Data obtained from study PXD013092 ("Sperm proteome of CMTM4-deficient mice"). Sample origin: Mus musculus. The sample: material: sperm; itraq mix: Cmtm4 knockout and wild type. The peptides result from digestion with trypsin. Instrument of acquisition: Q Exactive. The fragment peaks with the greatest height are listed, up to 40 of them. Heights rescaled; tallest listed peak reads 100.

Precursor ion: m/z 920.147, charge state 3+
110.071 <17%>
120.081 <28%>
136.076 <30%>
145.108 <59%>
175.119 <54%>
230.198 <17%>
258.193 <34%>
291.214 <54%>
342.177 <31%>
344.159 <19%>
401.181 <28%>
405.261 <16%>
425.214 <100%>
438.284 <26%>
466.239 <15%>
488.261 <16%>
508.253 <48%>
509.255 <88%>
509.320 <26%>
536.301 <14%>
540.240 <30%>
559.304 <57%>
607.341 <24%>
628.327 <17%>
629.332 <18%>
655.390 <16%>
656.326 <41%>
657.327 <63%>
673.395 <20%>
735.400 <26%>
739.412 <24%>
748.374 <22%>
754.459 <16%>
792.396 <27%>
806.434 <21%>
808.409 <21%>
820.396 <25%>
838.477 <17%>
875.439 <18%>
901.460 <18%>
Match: LHGGTPANFLDVGGGATVQQVTEAFK(+144.10)
Confidence in the match: probable
Monoisotopic mass: 2757.4208 Da; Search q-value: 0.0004; Source protein: Succinate--CoA ligase [ADP-forming] subunit beta, mitochondrial (Sucla2, Q9Z2I9); Neutral mass: 2757.419 Da
What each peak is: intact tag = 145.108; y1 = 291.214; immonium F = 120.081; y3 = 509.320; y2 = 438.284; y5 = 739.412; b8 = 748.374; y6 = 838.477; immonium H = 110.071; b5 = 466.239